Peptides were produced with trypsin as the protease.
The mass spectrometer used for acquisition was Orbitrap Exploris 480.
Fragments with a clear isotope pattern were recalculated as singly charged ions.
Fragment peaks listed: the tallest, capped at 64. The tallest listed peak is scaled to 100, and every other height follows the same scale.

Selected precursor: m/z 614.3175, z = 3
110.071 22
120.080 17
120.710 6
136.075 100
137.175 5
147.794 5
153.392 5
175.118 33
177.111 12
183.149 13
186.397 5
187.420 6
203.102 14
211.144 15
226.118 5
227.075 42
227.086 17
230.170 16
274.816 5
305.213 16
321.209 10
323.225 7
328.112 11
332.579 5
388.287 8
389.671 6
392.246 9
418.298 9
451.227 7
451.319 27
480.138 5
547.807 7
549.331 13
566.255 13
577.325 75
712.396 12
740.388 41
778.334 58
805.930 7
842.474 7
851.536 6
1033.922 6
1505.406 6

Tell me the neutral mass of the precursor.
1839.931 Da. Working: subtract the proton mass 1.00728 from the m/z, then multiply by 3.

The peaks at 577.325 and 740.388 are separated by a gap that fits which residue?
The residue mass of tyrosine (Y) is 163.063, which matches the gap of 163.063.

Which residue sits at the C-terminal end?
That is arginine (R).

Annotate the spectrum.
175.118 = y1 +R, 451.227 = y3 +FE, 226.118 = y3 2+, 566.255 = y4 +D, 778.334 = y6 +PD, 389.671 = y6 2+, 392.246 = b1 +(+304.21)-S, 577.325 = b3 +AN, 740.388 = b4 +Y, 549.331 = a3, 712.396 = a4, 183.149 = int. PL-CO, 211.144 = int. PL, 328.112 = int. PDD, 120.080 = imm F, 136.075 = imm Y, 305.213 = cleaved tag

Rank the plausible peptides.
* (+304.21)-SANYPLIPDDFER: very strong

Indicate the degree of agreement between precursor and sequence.
The error is -1.1 ppm relative to the theoretical m/z of 614.3182.